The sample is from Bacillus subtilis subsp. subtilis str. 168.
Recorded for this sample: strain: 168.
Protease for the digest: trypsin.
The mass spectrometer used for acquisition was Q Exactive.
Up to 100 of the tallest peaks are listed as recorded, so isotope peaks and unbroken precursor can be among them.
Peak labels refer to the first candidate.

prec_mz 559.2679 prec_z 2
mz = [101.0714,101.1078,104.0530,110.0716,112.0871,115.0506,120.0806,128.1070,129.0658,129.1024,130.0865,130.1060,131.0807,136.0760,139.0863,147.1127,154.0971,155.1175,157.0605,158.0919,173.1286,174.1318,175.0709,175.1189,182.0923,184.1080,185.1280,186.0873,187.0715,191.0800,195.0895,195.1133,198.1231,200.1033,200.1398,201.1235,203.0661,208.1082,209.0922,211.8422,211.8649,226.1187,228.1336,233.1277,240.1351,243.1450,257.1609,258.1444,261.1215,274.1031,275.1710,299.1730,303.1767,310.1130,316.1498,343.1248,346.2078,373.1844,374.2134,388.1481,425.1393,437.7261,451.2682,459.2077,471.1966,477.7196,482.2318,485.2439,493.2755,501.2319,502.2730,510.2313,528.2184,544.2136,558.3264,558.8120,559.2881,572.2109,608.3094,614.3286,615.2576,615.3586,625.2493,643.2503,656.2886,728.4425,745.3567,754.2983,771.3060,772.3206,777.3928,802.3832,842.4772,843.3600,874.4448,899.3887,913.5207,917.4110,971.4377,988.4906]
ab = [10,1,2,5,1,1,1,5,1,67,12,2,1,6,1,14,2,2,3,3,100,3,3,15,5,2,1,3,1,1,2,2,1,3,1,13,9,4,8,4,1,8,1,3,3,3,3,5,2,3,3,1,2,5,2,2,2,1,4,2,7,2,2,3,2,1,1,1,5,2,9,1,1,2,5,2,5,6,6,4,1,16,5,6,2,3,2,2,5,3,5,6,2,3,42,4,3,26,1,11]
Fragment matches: {"101.0714": "Imm-Q", "101.1078": "Imm-K", "110.0716": "Imm-H", "120.0806": "Imm-F", "129.1024": "y1-H2O+", "130.0865": "y1-NH3+", "130.1060": "y1-H2O+ M+1", "147.1127": "y1+", "173.1286": "a2+", "174.1318": "a2+ M+1", "201.1235": "b2+", "257.1609": "y2-H2O+", "258.1444": "y2-NH3+", "275.1710": "y2+", "310.1130": "DGH internal", "316.1498": "b3+", "346.2078": "y3+", "373.1844": "y6++", "425.1393": "DGHD internal", "459.2077": "y8++", "471.1966": "HDFA internal", "482.2318": "a5+", "493.2755": "y4+", "510.2313": "b5+", "608.3094": "y5+", "625.2493": "b6+", "745.3567": "y6+", "772.3206": "b7+", "802.3832": "y7+", "843.3600": "b8+", "899.3887": "y8-H2O+", "917.4110": "y8+"}
Assignment: TVDGHDFAQK (firm)
PTMs: none | Formula: C48H72N14O17 | Monoisotopic mass: 1116.5200 Da | Mass error: +1.1 ppm | Backbone bonds with an ion: 8 of 9 | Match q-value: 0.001 | Measured neutral mass: 1116.521 Da | Specificity: one end was not made by the enzyme